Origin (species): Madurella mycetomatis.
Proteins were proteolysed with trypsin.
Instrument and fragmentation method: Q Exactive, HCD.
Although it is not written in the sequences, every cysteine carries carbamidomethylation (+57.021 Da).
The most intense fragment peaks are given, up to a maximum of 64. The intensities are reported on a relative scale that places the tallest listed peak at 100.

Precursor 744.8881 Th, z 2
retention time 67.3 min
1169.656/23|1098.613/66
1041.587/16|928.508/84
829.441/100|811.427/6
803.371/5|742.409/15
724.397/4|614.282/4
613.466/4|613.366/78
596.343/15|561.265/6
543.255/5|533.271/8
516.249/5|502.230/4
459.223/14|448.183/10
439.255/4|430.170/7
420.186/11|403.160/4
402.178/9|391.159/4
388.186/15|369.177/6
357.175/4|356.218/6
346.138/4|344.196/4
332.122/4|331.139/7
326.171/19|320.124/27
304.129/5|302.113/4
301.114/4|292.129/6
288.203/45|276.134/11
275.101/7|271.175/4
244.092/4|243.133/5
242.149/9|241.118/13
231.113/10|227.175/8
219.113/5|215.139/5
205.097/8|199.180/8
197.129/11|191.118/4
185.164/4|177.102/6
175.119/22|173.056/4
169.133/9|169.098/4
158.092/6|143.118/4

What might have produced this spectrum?
DGFAGLVSEPVEIR 99%

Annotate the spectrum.
829.441: y7 | 928.508: y8 | 613.366: y5 | 1098.613: y10 | 288.203: y2 | 320.124: b3 | 1169.656: y11 | 175.119: y1 | 326.171: int. EPV | 1041.587: y9 | 596.343: y5-NH3 | 742.409: y6 | 420.186: a5 | 197.129: int. PV | 276.134: int. GFA | 448.183: b5 | 242.149: int. AGL | 169.133: int. PV-CO | 205.097: int. GF | 533.271: a6 | 430.170: b5-H2O | 158.092: y1-NH3 | 177.102: int. GF-CO | 561.265: b6 | 292.129: a3 | 811.427: y7-H2O | 243.133: int. EI | 219.113: int. FA | 215.139: int. EI-CO | 543.255: b6-H2O | 439.255: int. PVEI | 724.397: y6-H2O | 191.118: int. FA-CO | 173.056: b2 | 391.159: b4 | 302.113: b3-H2O | 271.175: y2-NH3